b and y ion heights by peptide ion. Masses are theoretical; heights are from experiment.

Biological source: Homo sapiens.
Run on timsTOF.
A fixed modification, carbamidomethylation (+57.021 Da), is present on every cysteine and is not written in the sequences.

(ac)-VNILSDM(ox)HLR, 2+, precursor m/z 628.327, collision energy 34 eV
{369.213, 0.293} (b3)
{482.297, 1.000} (b4)
{774.356, 0.683} (y6)
{831.392, 0.408} (b7)
{887.440, 0.896} (y7)
{1000.524, 0.530} (y8)

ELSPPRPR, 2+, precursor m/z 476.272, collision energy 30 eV
{272.172, 0.602} (y2)
{525.326, 0.699} (y4)
{622.378, 0.971} (y5)
{680.373, 1.000} (b6)
{709.410, 0.515} (y6)
{822.494, 0.622} (y7)

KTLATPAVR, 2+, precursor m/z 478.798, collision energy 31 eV
{274.187, 0.249} (y2)
{414.271, 0.265} (b4)
{442.277, 0.376} (y4)
{543.325, 0.407} (y5)
{614.362, 0.434} (y6)
{727.446, 1.000} (y7)
{828.494, 0.354} (y8)

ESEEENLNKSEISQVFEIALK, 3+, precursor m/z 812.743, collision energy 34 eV
{260.197, 0.883} (y2)
{331.234, 1.000} (y3)
{444.318, 0.531} (y4)
{475.167, 0.781} (b4)
{573.361, 0.328} (y5)
{580.757, 0.719} (b10^2)
{604.210, 0.758} (b5)
{638.861, 0.859} (y11^2)
{645.278, 0.547} (b11^2)
{682.377, 0.477} (y12^2)
{701.820, 0.656} (b12^2)
{720.429, 0.531} (y6)
{745.336, 0.727} (b13^2)
{809.366, 0.523} (b14^2)
{819.497, 0.570} (y7)
{831.337, 0.484} (b7)
{858.900, 0.914} (b15^2)
{917.009, 0.422} (y16^2)
{932.434, 0.531} (b16^2)
{945.380, 0.164} (b8)
{947.556, 0.367} (y8)
{981.531, 0.203} (y17^2)
{1034.588, 0.883} (y9)
{1046.052, 0.719} (y18^2)
{1073.475, 0.312} (b9)
{1089.016, 0.648} (b19^2)
{1110.573, 0.672} (y19^2)
{1145.558, 0.492} (b20^2)
{1276.715, 0.570} (y11)
{1289.549, 0.453} (b11)

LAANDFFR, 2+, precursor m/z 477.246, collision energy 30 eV
{185.128, 0.232} (b2)
{322.187, 0.435} (y2)
{469.256, 0.173} (y3)
{584.283, 0.544} (y4)
{698.326, 0.219} (y5)
{769.363, 0.696} (y6)
{840.400, 1.000} (y7)

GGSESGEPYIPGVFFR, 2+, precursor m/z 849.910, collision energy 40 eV
{475.178, 0.539} (b6)
{604.221, 0.532} (b7)
{625.346, 0.357} (y5)
{701.274, 0.364} (b8)
{722.398, 1.000} (y6)
{835.482, 0.526} (y7)
{864.337, 0.292} (b9)
{977.421, 0.273} (b10)
{1095.599, 0.468} (y9)

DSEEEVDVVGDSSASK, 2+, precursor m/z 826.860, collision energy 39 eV
{461.151, 1.000} (b4)
{590.194, 0.521} (b5)
{651.294, 0.352} (y7)
{849.431, 0.690} (y9)
{903.358, 0.394} (b8)